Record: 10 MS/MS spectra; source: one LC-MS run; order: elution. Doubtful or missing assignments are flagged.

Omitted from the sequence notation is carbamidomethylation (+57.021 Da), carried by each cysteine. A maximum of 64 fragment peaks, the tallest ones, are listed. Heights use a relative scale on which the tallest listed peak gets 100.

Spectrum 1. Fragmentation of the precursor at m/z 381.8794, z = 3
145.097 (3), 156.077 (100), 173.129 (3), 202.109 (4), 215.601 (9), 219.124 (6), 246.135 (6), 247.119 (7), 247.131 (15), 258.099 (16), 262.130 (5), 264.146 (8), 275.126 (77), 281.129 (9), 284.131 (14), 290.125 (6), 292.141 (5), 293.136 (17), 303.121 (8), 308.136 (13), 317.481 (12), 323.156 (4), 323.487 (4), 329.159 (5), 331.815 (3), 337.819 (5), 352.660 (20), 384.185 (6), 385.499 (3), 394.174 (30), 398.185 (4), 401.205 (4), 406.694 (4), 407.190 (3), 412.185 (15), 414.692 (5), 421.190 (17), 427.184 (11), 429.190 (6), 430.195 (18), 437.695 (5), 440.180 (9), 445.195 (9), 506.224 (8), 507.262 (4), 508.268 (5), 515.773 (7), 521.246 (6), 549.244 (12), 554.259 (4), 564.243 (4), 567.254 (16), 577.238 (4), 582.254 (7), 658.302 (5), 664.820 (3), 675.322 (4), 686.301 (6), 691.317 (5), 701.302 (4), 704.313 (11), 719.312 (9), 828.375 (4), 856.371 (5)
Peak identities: none
Best candidate: unidentified

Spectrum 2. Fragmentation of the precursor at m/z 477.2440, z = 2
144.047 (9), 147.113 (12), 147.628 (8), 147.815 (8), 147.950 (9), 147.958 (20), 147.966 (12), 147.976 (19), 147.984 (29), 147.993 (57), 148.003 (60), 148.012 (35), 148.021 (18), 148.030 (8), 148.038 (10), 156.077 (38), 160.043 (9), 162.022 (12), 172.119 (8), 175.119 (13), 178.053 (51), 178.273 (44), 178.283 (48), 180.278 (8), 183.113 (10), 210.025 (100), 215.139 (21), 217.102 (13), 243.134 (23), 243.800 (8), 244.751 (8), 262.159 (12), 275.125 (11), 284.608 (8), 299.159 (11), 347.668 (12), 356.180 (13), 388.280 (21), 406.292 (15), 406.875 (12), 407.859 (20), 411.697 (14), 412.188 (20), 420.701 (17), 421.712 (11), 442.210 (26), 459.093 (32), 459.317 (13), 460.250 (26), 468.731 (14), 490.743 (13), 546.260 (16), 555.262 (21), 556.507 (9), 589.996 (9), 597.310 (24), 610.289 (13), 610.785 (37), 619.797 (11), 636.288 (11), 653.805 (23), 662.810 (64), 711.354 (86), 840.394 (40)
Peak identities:
* 175.119 = y1
* 460.250 = y4
* 597.310 = y5
* 299.159 = y5 2+
* 711.354 = y6
* 356.180 = y6 2+
* 840.394 = y7
* 420.701 = y7 2+
* 243.134 = b2
* 347.668 = y6-NH3 2+
* 411.697 = y7-H2O 2+
* 412.188 = y7-NH3 2+
* 215.139 = a2
* 468.731 = parent-NH3 2+
Best candidate: IENHEGVR [favoured]

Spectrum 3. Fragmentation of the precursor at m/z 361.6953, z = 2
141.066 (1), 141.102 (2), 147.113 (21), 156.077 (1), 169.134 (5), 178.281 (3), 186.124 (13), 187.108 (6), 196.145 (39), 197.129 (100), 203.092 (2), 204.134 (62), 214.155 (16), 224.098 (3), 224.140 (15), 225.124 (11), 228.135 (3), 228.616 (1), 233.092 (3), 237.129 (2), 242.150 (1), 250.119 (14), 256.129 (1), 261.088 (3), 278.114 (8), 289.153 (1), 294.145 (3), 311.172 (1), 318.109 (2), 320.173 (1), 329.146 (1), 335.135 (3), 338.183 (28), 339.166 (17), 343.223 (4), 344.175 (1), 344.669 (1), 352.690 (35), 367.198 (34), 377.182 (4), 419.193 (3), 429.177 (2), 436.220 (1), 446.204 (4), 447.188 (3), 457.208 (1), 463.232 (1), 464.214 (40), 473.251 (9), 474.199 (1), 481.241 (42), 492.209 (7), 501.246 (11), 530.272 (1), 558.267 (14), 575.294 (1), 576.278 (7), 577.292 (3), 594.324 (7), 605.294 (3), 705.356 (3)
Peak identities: none
Best candidate: no reliable match

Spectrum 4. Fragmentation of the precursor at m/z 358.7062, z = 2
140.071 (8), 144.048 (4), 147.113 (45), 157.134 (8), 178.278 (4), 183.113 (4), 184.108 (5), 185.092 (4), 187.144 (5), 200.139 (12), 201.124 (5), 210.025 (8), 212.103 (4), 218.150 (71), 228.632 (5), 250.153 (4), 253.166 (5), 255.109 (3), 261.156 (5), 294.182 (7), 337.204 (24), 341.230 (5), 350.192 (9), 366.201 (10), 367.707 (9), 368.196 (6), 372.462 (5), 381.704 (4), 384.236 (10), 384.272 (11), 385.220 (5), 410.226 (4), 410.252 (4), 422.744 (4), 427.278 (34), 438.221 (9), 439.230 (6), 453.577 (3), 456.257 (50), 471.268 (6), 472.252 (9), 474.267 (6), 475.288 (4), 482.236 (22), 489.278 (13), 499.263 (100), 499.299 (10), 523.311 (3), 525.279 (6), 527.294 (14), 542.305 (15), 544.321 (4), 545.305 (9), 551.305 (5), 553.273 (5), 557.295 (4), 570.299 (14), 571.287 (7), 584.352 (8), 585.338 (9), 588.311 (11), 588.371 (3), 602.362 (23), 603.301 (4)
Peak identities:
* 147.113 = y1
* 218.150 = y2
* 588.311 = y7
* 200.139 = b2
* 385.220 = b5
* 499.263 = b6
* 570.299 = b7
* 201.124 = y2-NH3
* 571.287 = y7-NH3
* 183.113 = b2-NH3
* 368.196 = b5-NH3
* 184.108 = b5-H2O 2+
* 482.236 = b6-NH3
* 553.273 = b7-NH3
* 471.268 = a6
* 542.305 = a7
* 350.192 = parent-NH3 2+
Best candidate: KAGAGNAK [uncertain]

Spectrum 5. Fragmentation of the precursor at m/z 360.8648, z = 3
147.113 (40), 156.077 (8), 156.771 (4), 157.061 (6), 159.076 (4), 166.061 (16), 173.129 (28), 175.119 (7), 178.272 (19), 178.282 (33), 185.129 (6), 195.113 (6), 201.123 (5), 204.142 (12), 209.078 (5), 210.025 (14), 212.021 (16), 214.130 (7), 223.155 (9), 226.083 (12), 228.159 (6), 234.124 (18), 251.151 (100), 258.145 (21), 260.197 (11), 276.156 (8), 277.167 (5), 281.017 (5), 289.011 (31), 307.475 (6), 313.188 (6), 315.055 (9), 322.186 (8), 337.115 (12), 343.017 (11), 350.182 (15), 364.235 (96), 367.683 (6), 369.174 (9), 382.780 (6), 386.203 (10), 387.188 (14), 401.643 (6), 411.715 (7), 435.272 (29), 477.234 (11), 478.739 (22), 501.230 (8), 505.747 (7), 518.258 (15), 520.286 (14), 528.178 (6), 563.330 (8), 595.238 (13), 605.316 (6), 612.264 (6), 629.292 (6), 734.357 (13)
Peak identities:
* 147.113 = y1
* 276.156 = y2
* 518.258 = y4
* 251.151 = b2
* 364.235 = b3
* 435.272 = b4
* 563.330 = b5
* 258.145 = y2-H2O
* 386.203 = y3-H2O
* 387.188 = y3-NH3
* 501.230 = y4-NH3
* 629.292 = y5-NH3
* 223.155 = a2
* 185.129 = internal LA
* 313.188 = internal LAQ
* 322.186 = internal HLA
Best candidate: IHLAQNQEK [probable]
Mods: none
Matched intensity: 45%

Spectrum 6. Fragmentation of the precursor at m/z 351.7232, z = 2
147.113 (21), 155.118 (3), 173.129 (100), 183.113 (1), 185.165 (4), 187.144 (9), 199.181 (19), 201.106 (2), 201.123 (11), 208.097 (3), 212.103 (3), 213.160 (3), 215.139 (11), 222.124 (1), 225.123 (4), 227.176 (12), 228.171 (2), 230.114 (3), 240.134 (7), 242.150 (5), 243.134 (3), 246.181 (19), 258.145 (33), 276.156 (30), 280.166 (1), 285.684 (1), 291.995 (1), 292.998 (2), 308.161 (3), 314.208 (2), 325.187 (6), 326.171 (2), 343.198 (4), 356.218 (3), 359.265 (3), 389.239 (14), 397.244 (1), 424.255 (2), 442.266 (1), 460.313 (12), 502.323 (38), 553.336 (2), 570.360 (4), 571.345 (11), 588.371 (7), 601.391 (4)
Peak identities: none
Best candidate: no reliable match

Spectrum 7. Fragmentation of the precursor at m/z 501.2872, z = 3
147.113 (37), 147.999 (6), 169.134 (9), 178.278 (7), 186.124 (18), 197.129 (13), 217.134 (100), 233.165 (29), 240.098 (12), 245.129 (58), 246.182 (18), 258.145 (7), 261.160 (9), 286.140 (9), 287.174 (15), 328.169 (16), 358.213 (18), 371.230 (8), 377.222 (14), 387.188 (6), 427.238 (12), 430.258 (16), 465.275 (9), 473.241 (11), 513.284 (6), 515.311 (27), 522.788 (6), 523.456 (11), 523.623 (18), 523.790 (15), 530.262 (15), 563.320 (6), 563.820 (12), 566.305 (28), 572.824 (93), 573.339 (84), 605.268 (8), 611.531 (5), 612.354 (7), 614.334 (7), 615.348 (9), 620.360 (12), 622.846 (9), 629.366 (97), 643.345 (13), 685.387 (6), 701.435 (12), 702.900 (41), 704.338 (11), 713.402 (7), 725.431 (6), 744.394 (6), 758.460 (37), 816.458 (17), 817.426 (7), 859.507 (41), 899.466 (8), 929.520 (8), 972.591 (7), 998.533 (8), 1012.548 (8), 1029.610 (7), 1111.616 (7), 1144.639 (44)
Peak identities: none
Best candidate: unassigned

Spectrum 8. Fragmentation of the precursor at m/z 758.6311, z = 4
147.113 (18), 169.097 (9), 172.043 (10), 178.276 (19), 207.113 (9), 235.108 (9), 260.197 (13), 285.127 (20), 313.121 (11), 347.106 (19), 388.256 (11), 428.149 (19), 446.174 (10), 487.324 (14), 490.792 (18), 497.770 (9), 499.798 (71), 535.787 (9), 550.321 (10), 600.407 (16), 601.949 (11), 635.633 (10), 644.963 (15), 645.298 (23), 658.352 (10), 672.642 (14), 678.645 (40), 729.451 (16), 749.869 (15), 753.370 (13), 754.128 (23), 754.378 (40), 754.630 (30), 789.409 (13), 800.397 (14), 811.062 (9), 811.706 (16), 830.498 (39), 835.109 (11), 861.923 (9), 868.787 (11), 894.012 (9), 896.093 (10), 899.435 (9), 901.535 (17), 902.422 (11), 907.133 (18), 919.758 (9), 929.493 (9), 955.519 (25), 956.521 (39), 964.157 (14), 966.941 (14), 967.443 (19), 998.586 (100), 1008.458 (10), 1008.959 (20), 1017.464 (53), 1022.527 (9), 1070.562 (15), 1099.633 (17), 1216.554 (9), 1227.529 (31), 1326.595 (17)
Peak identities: none
Best candidate: unknown

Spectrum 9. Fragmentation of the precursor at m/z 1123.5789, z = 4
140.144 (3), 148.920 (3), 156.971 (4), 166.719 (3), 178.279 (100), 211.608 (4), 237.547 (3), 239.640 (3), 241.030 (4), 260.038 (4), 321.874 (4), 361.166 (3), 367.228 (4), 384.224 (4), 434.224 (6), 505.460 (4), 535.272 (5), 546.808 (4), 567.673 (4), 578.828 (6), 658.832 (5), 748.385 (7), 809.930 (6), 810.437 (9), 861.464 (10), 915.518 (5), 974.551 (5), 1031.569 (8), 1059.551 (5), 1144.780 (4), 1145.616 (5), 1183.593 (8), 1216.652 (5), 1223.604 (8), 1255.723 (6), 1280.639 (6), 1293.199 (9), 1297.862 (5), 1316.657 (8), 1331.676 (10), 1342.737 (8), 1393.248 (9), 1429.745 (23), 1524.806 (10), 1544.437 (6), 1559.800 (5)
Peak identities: none
Best candidate: not identified

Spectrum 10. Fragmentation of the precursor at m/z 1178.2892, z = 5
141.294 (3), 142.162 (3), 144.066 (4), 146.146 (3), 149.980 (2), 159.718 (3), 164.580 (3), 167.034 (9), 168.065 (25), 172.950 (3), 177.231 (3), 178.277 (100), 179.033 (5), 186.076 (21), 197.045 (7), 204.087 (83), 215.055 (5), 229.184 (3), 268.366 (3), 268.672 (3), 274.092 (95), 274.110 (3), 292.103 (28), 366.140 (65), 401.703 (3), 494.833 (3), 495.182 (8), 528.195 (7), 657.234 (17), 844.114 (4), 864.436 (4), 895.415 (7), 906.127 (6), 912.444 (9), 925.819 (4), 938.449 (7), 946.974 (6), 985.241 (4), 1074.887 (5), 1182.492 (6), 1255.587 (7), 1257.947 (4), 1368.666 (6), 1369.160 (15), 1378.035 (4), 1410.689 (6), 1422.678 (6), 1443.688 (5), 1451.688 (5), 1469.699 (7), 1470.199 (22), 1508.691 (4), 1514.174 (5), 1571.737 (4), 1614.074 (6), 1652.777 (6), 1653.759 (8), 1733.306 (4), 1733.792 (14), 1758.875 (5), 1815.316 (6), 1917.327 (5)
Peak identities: none
Best candidate: unknown

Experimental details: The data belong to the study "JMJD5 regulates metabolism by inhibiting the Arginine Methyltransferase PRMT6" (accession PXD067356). Species listed for the study: Homo sapiens and Mus musculus. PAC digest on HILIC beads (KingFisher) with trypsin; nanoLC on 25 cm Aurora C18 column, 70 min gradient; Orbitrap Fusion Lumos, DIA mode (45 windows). Experimental condition: genotype: JMJD5 wild type. Proteolytic enzyme: trypsin. These are HCD spectra acquired on Orbitrap Fusion Lumos.